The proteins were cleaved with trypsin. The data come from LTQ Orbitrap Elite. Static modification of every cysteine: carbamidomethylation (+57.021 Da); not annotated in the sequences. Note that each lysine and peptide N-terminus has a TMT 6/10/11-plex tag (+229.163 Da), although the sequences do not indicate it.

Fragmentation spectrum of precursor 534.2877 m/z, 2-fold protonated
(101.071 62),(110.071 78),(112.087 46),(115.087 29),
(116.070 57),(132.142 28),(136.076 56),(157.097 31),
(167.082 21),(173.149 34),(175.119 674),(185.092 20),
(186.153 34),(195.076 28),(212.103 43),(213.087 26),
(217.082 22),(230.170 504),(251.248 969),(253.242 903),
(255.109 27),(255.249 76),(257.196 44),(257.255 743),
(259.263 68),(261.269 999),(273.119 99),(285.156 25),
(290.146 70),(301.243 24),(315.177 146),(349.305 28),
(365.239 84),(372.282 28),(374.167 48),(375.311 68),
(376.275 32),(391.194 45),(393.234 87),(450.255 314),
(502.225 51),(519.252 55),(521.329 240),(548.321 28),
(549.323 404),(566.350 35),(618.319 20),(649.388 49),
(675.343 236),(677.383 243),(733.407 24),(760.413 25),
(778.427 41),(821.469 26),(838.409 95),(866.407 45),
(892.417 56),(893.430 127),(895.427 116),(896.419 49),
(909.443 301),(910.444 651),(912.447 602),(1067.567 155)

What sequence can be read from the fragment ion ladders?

With a charge of 2+, the precursor at m/z 534.2877 amounts to 1066.561 Da as a neutral molecule.

The y ladder begins at 19.018 (water plus a proton) and is read from the C-terminus:
y1 175.119: +156.101 = R
y2 290.146: +115.027 = D
y3 391.194: +101.048 = T
y4 519.252: +128.058 = Q
y5 618.319: +99.067 = V
y6 675.343: +57.024 = G
How far from the last y ion to MH+? 392.23 = Y with the terminal +229.16

Reading the b ions from the N-terminus, with a proton (1.007) as the start:
b1 393.234: +392.227 = Y with the terminal +229.16
b2 450.255: +57.021 = G
b3 549.323: +99.068 = V
b4 677.383: +128.060 = Q
b5 778.427: +101.044 = T
From the final b ion to the whole peptide (MH+ minus water): 271.13 = possibly D + R

The peptide in the match is YGVQTDR, at 1066.561 Da by calculation.

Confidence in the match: 99%
Marked peaks:
m/z 175.119: y1
m/z 290.146: y2
m/z 391.194: y3
m/z 519.252: y4
m/z 618.319: y5
m/z 675.343: y6
m/z 393.234: b1
m/z 450.255: b2
m/z 549.323: b3
m/z 677.383: b4
m/z 778.427: b5
m/z 273.119: y2-NH3
m/z 374.167: y3-NH3
m/z 502.225: y4-NH3
m/z 760.413: b5-H2O
m/z 365.239: a1
m/z 521.329: a3
m/z 649.388: a4
m/z 1067.567: precursor
m/z 285.156: int(GVQ)
m/z 101.071: imm. Q
m/z 112.087: imm. R-NH3
m/z 136.076: imm. Y
m/z 230.170: intact tag